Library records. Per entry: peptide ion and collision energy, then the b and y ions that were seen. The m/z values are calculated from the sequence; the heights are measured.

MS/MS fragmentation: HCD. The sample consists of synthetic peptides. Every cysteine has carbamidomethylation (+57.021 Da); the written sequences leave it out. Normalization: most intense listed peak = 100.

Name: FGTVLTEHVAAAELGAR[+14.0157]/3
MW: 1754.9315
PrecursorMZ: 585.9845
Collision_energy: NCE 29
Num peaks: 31
189.135 6 y1
205.097 27 b2
260.172 2 y2
306.145 19 b3
317.193 22 y3
405.213 3 b4
430.277 21 y4
443.227 3 b8(2+)
504.783 23 y10(2+)
518.297 1 b5
559.320 22 y5
563.798 1 b11(2+)
569.304 9 y11(2+)
599.317 1 b12(2+)
619.828 40 y12(2+)
630.357 28 y6
676.370 100 y13(2+)
701.394 40 y7
720.380 1 b14(2+)
725.904 49 y14(2+)
772.431 85 y8
776.428 40 y15(2+)
804.939 68 y16(2+)
871.500 25 y9
885.446 4 b8
984.515 1 b9
1008.559 9 y10
1055.552 1 b10
1126.589 1 b11
1137.601 4 y11
1238.649 5 y12

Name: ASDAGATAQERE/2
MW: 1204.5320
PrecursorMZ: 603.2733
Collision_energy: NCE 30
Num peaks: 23
159.076 18 b2
274.103 64 b3
304.162 10 y2
345.140 19 b4
367.177 2 y6(2+)
402.162 15 b5
431.207 1 y8(2+)
433.204 12 y3
466.725 4 y9(2+)
473.199 10 b6
524.239 2 y10(2+)
529.747 1 b11(2+)
561.263 23 y4
567.755 2 y11(2+)
574.247 5 b7
632.300 46 y5
645.284 1 b8
733.348 81 y6
804.385 34 y7
861.406 100 y8
932.443 25 y9
1047.470 18 y10
1134.502 2 y11

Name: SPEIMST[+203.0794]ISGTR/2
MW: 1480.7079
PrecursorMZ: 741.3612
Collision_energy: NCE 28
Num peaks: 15
175.119 5 y1
185.092 30 b2
276.167 2 y2
314.135 100 b3
333.188 7 y3
420.220 24 y4
427.219 53 b4
533.304 14 y5
558.259 19 b5
645.291 4 b6
837.431 9 y6
924.463 44 y7
1055.504 59 y8
1168.588 19 y9
1297.630 10 y10

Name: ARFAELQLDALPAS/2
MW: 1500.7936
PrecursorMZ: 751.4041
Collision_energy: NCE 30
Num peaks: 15
177.087 2 y2
274.140 100 y3
387.224 5 y4
408.722 8 b7(2+)
446.251 1 b4
465.264 4 b8(2+)
522.777 12 b9(2+)
558.296 7 b10(2+)
575.294 5 b5
688.378 6 b6
816.436 10 b7
929.520 3 b8
1044.547 14 b9
1115.584 31 b10
1228.668 72 b11

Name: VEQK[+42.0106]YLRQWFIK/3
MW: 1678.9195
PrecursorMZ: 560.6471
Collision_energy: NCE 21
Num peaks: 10
147.113 1 y1
229.118 18 b2
357.177 2 b3
439.256 1 y6(2+)
495.798 2 y7(2+)
577.329 6 y8(2+)
662.382 15 y9(2+)
710.872 2 b10(2+)
726.411 100 y10(2+)
790.933 54 y11(2+)